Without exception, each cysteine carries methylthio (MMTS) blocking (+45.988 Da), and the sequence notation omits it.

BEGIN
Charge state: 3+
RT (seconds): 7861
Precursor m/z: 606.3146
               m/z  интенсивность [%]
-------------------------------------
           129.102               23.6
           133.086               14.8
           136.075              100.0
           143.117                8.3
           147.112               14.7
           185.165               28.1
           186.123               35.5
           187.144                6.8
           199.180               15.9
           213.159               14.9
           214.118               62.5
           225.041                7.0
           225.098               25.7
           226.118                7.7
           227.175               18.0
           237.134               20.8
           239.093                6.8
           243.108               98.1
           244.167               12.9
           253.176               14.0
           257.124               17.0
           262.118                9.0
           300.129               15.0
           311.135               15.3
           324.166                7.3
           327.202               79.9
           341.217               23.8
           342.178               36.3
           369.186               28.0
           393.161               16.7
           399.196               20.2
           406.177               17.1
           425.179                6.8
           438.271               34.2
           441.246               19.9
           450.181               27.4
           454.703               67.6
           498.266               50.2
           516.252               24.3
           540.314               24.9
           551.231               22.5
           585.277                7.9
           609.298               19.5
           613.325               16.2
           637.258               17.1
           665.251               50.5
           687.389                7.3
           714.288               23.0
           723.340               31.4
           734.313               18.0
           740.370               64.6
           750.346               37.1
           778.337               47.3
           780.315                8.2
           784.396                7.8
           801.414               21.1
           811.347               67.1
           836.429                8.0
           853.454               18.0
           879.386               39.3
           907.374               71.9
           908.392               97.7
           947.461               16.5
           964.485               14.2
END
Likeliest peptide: VLQQAFNYLNQGVVHS - high
Modified residues: none
Formula: C82H125N23O24
Precursor mass error: -2.6 ppm
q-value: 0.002
Taxon: Homo sapiens
Specificity: one end was not made by the enzyme
Order taken from the database: V1-L2, Q4-A5, N10-Q11, H15-S16
Peaks accounted for: 136.075 = imm. Y, 185.165 = a2, 213.159 = b2, 225.098 = y2-H2O, 243.108 = y2, 300.129 = internal NQG, 324.166 = y3-H2O, 341.217 = b3, 342.178 = y3, 399.196 = internal NQGV, 425.179 = internal FNY, 441.246 = y4, 498.266 = y5, 540.314 = b5, 609.298 = y6-NH3, 687.389 = b6, 723.340 = y7-NH3, 740.370 = y7, 784.396 = b7-NH3, 801.414 = b7, 836.429 = y8-NH3, 853.454 = y8, 947.461 = b8-NH3, 964.485 = b8

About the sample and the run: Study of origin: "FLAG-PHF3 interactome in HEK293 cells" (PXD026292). Species sampled: Homo sapiens. Digestion of the proteins employed trypsin. Recorded with HCD fragmentation (instrument: Q Exactive).